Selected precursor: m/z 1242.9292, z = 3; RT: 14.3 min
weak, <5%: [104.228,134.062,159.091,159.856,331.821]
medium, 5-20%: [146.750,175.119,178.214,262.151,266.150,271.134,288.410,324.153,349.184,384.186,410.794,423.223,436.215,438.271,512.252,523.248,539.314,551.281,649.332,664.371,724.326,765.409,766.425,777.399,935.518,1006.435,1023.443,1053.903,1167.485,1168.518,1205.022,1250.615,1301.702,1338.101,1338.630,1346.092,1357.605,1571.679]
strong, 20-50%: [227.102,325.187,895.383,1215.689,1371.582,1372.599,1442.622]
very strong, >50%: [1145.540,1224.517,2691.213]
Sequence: SLAPEPVQITPPAPSAQQSWAQAFGGSQGNSNSSSSR
Certainty: good
PTMs: none | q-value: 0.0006 | Order not shown by the fragments: S1-I9, P11-A13, P14-Q22, G26-S27, G29-N30, S31-N32
Fragment annotation:
* 175.119 = y1+
* 262.151 = y2+
* 349.184 = y3+
* 436.215 = y4+
* 523.248 = y5+
* 724.326 = y7+
* 895.383 = y9+
* 1023.443 = y10+
* 1167.485 = y12+
* 1224.517 = y13+
* 1371.582 = y14+
* 1442.622 = y15+
* 2691.213 = y27+
* 1346.092 = y27++
* 935.518 = b9+
* 1301.702 = b13+
* 1205.022 = y24-NH3++
* 227.102 = internal PE
* 266.150 = internal PPA
* 324.153 = internal PEP
* 325.187 = internal PVQ
* 384.186 = internal PSAQ
* 423.223 = internal PEPV
* 438.271 = internal PVQI
* 539.314 = internal PVQIT
* 551.281 = internal PEPVQ
* 159.091 = W immonium

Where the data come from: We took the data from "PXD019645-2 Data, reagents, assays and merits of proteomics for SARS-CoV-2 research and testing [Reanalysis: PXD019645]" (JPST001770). Protease: trypsin. Measurements were performed with Orbitrap Fusion Lumos as the instrument.